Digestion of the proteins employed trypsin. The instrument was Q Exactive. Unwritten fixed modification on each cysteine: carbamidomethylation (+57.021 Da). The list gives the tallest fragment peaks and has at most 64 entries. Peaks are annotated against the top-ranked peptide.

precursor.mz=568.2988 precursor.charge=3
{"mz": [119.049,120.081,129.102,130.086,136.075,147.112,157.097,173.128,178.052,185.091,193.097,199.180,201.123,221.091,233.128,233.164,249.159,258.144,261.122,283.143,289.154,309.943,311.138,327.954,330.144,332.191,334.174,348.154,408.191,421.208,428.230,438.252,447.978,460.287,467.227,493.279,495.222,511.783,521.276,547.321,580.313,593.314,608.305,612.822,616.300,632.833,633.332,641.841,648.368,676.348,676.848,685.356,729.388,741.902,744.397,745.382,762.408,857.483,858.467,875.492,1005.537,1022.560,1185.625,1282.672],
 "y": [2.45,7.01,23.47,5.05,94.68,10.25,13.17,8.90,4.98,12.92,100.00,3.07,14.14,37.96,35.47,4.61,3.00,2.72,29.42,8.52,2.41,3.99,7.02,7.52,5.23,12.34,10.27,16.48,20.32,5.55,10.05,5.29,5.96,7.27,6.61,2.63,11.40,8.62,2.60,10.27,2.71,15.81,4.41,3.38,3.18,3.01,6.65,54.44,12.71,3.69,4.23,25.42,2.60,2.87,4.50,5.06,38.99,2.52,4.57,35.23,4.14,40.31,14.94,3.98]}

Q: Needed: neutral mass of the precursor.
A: It is 1701.875 Da, since (m/z − 1.00728) × 3 gives that value.

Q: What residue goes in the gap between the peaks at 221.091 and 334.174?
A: Taking the difference yields 113.083, in agreement with leucine or isoleucine (L/I), residue mass 113.084.

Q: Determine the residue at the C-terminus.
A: That is lysine (K).

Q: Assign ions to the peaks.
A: [(147.11, "y1 +K"), (332.19, "y3 +GQ"), (460.29, "y4 +K"), (547.32, "y5 +S"), (648.37, "y6 +T"), (762.41, "y7 +N"), (875.49, "y8 +I"), (438.25, "y8(2+)"), (1022.56, "y9 +F"), (511.78, "y9(2+)"), (1185.63, "y10 +Y"), (593.31, "y10(2+)"), (1282.67, "y11 +P"), (641.84, "y11(2+)"), (685.36, "y12(2+) +S"), (741.90, "y13(2+) +I"), (221.09, "b2 +GY"), (334.17, "b3 +I"), (421.21, "b4 +S"), (129.10, "y1-H2O"), (130.09, "y1-NH3"), (258.14, "y2-NH3"), (744.40, "y7-H2O"), (745.38, "y7-NH3"), (857.48, "y8-H2O"), (858.47, "y8-NH3"), (1005.54, "y9-NH3"), (632.83, "y11-H2O(2+)"), (633.33, "y11-NH3(2+)"), (676.35, "y12-H2O(2+)"), (676.85, "y12-NH3(2+)"), (193.10, "a2"), (157.10, "int SP-CO"), (173.13, "int IS-CO"), (185.09, "int SP"), (201.12, "int IS"), (233.13, "int PY-CO"), (261.12, "int PY"), (283.14, "int YF-CO"), (311.14, "int YF"), (330.14, "int SPY-H2O"), (348.15, "int SPY"), (408.19, "int PYF"), (495.22, "int SPYF"), (521.28, "int PYFI"), (120.08, "imm F"), (136.08, "imm Y")]

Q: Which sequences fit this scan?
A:
1) GYISPYFINTSKGQK, probability 0.99

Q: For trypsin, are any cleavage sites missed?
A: 1 altogether: after K12.